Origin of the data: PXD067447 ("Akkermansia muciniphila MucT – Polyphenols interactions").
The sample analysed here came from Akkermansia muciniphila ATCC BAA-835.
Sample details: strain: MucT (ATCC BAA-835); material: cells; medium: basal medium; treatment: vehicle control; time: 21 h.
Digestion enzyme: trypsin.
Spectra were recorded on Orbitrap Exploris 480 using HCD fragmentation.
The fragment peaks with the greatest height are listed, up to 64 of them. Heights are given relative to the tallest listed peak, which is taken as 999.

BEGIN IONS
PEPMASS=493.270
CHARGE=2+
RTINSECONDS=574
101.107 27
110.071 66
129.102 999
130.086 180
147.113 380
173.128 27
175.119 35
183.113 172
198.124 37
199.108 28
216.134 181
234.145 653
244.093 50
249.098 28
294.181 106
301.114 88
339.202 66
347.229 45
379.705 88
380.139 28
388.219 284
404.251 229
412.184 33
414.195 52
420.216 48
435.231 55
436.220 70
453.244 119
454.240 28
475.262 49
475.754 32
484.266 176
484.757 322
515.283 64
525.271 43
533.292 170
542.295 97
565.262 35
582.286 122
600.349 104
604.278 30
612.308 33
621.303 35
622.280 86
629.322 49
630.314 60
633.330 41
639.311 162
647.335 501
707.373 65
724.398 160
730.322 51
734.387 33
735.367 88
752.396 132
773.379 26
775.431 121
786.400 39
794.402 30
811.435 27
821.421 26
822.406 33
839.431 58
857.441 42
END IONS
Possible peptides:
1. (-17.03)-QVKNEGISK (99%)
Chemical formula: C42H72N12O15; Calculated monoisotopic mass: 984.5240 Da; Protein's organism: Akkermansia muciniphila; Observed mass: 984.525 Da; Stretches of unproven order: Q1-V2
Peak annotations: immonium K = 101.107, y1-H2O = 129.102, y1-NH3 = 130.086, y1 = 147.113, a2 = 183.113, y2-H2O = 216.134, y2 = 234.145, int. NE = 244.093, int. NEG = 301.114, b3 = 339.202, y3 = 347.229, y7-NH3(2+) = 379.705, y7(2+) = 388.219, y4 = 404.251, int. NEGI = 414.195, b8(2+) = 420.216, b4-H2O = 435.231, b4-NH3 = 436.220, b4 = 453.244, p-H2O(2+) = 484.266, p-NH3(2+) = 484.757, y5-H2O = 515.283, y5 = 533.292, b5-NH3 = 565.262, b5 = 582.286, b6-H2O = 621.303, b6-NH3 = 622.280, y6-H2O = 629.322, y6-NH3 = 630.314, b6 = 639.311, y6 = 647.335, a7 = 724.398, b7-H2O = 734.387, b7-NH3 = 735.367, b7 = 752.396, y7 = 775.431, a8 = 811.435, b8-H2O = 821.421, b8-NH3 = 822.406, b8 = 839.431